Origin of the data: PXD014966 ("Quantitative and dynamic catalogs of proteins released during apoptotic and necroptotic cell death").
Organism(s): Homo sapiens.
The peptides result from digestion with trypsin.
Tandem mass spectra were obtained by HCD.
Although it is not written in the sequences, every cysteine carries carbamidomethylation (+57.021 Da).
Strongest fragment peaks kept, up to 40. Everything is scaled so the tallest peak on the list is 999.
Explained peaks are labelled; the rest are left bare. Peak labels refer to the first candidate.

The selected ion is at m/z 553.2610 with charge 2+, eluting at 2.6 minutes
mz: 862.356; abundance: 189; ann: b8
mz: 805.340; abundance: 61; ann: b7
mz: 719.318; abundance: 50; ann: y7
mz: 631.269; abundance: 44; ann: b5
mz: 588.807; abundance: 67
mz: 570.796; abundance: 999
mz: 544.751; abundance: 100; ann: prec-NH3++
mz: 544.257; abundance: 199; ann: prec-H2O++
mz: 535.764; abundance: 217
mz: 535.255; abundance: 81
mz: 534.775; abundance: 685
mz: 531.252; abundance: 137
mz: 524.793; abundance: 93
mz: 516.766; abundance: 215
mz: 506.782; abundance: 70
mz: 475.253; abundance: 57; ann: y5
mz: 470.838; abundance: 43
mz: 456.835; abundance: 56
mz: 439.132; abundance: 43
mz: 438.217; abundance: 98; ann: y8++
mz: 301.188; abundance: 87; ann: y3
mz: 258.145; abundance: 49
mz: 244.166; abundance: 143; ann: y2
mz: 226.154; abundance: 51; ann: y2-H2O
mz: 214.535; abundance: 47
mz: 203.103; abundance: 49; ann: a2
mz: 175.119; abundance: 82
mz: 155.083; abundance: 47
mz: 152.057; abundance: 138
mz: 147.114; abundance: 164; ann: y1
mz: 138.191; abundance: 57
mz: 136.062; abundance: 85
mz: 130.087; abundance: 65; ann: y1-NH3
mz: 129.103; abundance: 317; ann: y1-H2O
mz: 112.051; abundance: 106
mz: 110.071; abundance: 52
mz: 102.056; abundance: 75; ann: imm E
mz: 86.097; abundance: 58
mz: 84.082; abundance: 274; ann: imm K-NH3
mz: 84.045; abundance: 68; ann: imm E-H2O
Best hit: TERDESSGPK
Est. probability: 99%
Modified residues: none
Formula: C43H72N14O20
Calculated mass: 1104.5047 Da
Error: +2.5 ppm
Intensity explained: 38%
Cleavages seen: 6 of 9
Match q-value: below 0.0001
Precursor neutral mass: 1104.507 Da
Order not shown by the fragments: T1-E2, D4-E5